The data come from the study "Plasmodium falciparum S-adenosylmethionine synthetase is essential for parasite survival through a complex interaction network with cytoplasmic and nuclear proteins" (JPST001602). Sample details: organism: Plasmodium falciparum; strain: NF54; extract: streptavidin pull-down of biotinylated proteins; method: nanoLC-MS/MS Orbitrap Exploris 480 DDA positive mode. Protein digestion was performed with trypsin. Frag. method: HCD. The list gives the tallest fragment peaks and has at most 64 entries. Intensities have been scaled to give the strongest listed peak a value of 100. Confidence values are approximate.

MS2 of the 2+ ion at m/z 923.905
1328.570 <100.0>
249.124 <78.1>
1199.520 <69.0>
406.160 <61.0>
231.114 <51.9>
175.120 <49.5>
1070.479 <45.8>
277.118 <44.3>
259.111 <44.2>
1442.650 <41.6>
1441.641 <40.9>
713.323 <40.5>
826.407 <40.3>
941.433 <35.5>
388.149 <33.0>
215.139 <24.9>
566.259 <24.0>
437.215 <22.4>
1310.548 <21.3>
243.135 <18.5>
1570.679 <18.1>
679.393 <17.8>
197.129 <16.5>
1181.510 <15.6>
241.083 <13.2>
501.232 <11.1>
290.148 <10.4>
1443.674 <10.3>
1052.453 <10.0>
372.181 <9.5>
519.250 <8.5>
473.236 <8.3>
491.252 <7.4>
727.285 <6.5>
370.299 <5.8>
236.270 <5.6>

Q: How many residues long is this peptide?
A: 14 residues long.

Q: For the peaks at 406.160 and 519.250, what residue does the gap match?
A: Gap of 113.090 observed, consistent with residue mass 113.084 for leucine or isoleucine (L/I).

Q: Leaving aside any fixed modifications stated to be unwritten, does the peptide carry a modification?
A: No modification to report.

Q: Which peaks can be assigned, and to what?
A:
175.120	y1 +R
290.148	y2 +D
437.215	y3 +F
566.259	y4 +E
713.323	y5 +F
826.407	y6 +I
941.433	y7 +D
1070.479	y8 +E
1199.520	y9 +E
1328.570	y10 +E
1441.641	y11 +I
1570.679	y12 +E
277.118	b2 +EF
406.160	b3 +E
519.250	b4 +I
1052.453	y8-18
1181.510	y9-18
1310.548	y10-18
259.111	b2-18
388.149	b3-18
501.232	b4-18
249.124	a2
491.252	a4
215.139	internal-EI-28
243.135	internal-EI
1442.650	y11 isotope

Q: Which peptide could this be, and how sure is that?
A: EFEIEEEDIFEFDR (confidence 0.99)

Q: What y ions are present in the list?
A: y1, y2, y3, y4, y5, y6, y7, y8, y9, y10, y11 and y12.